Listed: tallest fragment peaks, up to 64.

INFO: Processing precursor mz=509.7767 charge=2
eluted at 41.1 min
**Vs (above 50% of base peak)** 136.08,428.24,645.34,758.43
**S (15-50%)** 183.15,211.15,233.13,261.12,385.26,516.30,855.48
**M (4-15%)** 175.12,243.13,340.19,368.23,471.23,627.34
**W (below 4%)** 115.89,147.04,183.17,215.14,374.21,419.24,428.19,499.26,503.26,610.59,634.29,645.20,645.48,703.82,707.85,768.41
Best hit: YPLEMPLR (confidence 99%)
PTMs: none
Error: +7.0 ppm
Matched intensity: 95%
Cleavages seen: 6 of 7
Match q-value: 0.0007
Observed mass: 1017.539 Da
Residues the ladder does not order: P6-L7
Interpreted peaks: {"imm(Y)": 136.08, "y1": 175.12, "int(PL-CO)": 183.15, "int(PL)": 211.15, "int(LE-CO)": 215.14, "a2": 233.13, "int(LE)": 243.13, "b2": 261.12, "int(PLE)": 340.19, "y3-NH3": 368.23, "y3": 385.26, "y7-H2O++": 419.24, "y7++": 428.24, "int(PLEM)": 471.23, "b4": 503.26, "y4": 516.30, "y5-H2O": 627.34, "b5": 634.29, "y5": 645.34, "y6": 758.43, "y7": 855.48}

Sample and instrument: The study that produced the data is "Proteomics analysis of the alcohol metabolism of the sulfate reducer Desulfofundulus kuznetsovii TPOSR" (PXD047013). Sample species: Desulfofundulus sp. TPOSR. Conditions of this sample: strain: TPOSR (DSM 110707); genome: GCF_011393055.1; material: cells; treatment: lactate (20 mM) as electron donor; time: mid-exponential phase. Cleavage enzyme: trypsin. These are HCD spectra acquired on Orbitrap Exploris 480.